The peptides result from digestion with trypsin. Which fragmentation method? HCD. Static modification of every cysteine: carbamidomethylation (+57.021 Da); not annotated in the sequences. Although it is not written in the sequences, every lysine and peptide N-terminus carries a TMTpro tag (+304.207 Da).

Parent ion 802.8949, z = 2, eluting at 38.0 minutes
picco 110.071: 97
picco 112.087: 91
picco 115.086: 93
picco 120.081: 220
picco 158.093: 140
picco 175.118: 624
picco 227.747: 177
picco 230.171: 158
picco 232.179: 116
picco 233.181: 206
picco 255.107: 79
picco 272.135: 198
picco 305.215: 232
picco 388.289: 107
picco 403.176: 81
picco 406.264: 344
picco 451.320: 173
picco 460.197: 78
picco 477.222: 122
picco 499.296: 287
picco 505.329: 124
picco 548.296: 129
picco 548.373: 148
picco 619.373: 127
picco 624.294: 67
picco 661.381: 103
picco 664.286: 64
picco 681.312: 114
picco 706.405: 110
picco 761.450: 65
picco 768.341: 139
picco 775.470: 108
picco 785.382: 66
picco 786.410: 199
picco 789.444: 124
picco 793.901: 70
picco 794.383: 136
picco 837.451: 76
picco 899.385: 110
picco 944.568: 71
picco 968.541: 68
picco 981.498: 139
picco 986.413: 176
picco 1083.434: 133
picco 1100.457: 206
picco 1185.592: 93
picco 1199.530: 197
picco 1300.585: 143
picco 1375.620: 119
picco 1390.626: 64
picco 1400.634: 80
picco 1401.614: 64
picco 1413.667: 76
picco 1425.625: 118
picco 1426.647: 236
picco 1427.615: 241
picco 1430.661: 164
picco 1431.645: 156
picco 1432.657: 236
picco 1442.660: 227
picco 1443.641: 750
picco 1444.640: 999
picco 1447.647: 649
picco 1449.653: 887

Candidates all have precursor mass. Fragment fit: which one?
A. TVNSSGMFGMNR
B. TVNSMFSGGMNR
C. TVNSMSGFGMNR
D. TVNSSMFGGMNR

Best fit: C
How many b and y ions does each candidate match? 14 for A, 14 for B, 17 for C and 13 for D.

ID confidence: 0.99
Matched peaks: 175.118 -> y1 +R, 477.222 -> y4 +GMN, 624.294 -> y5 +F, 681.312 -> y6 +G, 768.341 -> y7 +S, 899.385 -> y8 +M, 986.413 -> y9 +S, 1100.457 -> y10 +N, 1199.530 -> y11 +V, 406.264 -> b1 +T, 505.329 -> b2 +V, 619.373 -> b3 +N, 706.405 -> b4 +S, 837.451 -> b5 +M, 981.498 -> b7 +SG, 1185.592 -> b9 +FG, 1430.661 -> b11 +MN, 158.093 -> y1-NH3, 272.135 -> y2-NH3, 403.176 -> y3-NH3, 460.197 -> y4-NH3, 664.286 -> y6-NH3, 1083.434 -> y10-NH3, 793.901 -> p-H2O^2+, 794.383 -> p-NH3^2+, 112.087 -> Imm-R-NH3, 120.081 -> Imm-F, 305.215 -> tag ion